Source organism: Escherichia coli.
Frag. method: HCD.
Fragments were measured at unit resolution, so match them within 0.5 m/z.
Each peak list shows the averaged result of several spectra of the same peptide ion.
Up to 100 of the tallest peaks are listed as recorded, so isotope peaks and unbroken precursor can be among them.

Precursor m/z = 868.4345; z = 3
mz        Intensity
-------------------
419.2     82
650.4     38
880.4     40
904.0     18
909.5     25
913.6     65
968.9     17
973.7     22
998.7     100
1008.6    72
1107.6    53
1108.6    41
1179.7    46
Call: NSNFFGLVDGLNFAVQYLGKN(+0.98)ER
Conf.: low
What each peak is:
ion	m/z
y3	419.2
y8	1008.6
y9	1107.6
y9 isotope	1108.6
y7	880.4
y17^2	968.9